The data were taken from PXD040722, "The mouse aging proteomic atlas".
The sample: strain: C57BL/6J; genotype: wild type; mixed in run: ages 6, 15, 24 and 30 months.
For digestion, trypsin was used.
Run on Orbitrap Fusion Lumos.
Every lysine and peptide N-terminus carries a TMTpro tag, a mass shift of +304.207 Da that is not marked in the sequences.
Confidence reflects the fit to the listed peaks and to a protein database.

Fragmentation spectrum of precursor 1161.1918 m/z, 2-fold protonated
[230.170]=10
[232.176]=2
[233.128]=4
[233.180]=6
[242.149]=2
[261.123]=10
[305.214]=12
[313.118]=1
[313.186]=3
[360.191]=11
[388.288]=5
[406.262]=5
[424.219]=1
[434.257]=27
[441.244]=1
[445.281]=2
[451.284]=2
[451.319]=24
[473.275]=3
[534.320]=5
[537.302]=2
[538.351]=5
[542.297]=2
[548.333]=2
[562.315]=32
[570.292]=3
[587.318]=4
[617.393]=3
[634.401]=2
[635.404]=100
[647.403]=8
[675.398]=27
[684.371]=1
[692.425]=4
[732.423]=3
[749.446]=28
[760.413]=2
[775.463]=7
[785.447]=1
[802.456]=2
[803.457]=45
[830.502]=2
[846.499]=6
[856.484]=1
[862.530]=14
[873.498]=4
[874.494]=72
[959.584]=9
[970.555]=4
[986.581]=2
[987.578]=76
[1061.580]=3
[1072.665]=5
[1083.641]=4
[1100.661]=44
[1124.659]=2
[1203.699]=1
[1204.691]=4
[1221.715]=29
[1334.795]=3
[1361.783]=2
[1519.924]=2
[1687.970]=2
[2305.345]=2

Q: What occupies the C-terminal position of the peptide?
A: K (lysine).

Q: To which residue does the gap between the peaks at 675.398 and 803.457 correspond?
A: Subtraction gives 128.059, which matches the residue mass of glutamine (Q) (128.059).

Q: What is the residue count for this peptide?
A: It contains 15 residues.

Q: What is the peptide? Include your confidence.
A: EQLQALIPYVLNPSK (99%)

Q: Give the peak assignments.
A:
233.128 internal PY-CO
242.149 internal QL
261.123 internal PY
305.214 tag ion
313.186 internal LQA
360.191 internal PYV
406.262 a1
434.257 b1
441.244 internal QLQA
451.319 y1
473.275 internal IPYV
534.320 a2
538.351 y2
562.315 b2
587.318 internal PYVLN
617.393 y3-H2O
635.404 y3
647.403 a3
675.398 b3
684.371 internal PYVLNP
732.423 y4-NH3
749.446 y4
775.463 a4
785.447 b4-H2O
803.457 b4
846.499 a5
856.484 b5-H2O
862.530 y5
874.494 b5
959.584 a6
970.555 b6-NH3
987.578 b6
1072.665 a7
1083.641 b7-NH3
1100.661 b7
1124.659 y7
1203.699 y8-H2O
1204.691 y8-NH3
1221.715 y8
1334.795 y9

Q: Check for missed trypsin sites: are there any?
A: Zero missed sites.

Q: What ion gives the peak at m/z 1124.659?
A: The signal at m/z 1124.659 corresponds to y7, namely the last 7 residues (YVLNPSK), charge 1+.

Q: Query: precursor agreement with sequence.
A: Compared with the calculated m/z (1161.1899), the error amounts to +1.7 ppm.

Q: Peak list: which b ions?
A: b1, b2, b3, b4, b5, b6 and b7.